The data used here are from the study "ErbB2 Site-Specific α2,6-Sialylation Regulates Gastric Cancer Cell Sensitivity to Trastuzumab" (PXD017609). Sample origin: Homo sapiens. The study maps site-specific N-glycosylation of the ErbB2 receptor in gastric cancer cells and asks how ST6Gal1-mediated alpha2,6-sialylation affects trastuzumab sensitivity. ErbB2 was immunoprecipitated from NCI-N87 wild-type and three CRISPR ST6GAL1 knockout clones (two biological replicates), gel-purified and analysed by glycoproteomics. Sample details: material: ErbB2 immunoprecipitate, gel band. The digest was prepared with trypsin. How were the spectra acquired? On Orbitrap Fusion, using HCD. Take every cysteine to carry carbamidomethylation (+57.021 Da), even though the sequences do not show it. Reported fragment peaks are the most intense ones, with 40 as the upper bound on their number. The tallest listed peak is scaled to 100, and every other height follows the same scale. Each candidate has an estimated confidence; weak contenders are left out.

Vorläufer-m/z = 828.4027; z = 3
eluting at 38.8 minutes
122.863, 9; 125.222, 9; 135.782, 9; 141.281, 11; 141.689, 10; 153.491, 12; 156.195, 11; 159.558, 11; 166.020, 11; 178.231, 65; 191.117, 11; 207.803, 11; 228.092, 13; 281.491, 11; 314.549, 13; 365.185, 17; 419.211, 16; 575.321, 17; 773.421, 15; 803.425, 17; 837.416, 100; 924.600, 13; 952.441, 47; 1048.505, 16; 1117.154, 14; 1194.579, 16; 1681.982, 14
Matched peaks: y3 365.19 | y7 837.42 | y7^2 419.21 | y8 952.44 | y10 1194.58 | b5 575.32 | b7 803.43 | y7-CH4SO 773.42 | y9-NH3 1048.51 | a2 191.12
Peptide: AFKDIDIEDLEELDPDFIM[+15.9949]AK
Probability correct: 0.40
Not ruled out: other [0.60]
Neutral mass: 2482.186 Da